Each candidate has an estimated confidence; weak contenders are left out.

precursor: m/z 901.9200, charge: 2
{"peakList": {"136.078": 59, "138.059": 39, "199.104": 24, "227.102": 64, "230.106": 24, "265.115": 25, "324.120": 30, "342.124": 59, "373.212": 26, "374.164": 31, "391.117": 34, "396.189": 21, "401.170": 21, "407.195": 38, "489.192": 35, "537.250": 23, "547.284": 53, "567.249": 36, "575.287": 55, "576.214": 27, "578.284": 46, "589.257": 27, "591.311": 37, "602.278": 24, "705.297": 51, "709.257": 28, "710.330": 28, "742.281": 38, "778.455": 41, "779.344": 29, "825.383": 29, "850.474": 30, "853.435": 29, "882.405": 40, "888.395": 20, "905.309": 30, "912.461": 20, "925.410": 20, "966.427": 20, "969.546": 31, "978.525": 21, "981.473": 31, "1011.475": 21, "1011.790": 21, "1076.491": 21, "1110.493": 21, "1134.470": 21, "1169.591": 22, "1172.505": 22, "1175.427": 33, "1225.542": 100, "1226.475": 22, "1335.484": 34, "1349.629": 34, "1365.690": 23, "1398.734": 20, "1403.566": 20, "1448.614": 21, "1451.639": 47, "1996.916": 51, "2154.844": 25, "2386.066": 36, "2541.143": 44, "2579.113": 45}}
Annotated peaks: y5+ (578.284), b5+ (575.287), b7+ (825.383), b8+ (882.405), b9+ (981.473), b11+ (1225.542), b13+ (1451.639), a5+ (547.284), int GVED (401.170), int SYGV (407.195), Y immonium (136.078)
Proposed sequence: DPYKASYGVEDPEYAV
Confidence: 0.90
Other possibilities: none
Chemical formula: C82H115N17O29 | Cleavages seen: 6 of 15 | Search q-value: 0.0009 | Protein match: Stomatin-like protein 2, mitochondrial (STOML2, Q9UJZ1)

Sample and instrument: Source species: Homo sapiens. The sample: run type: fraction series; strain: IHW09063; material: HLA-homozygous B lymphoblastoid cells; medium: RPMI with 15% fetal bovine serum and sodium pyruvate; extract: HLA-DQ-bound peptides (SPVL3 antibody affinity eluate); fraction: RP-HPLC fraction 20. Keep in mind that nobody digested this sample with a protease before measuring it. The data come from TripleTOF 5600.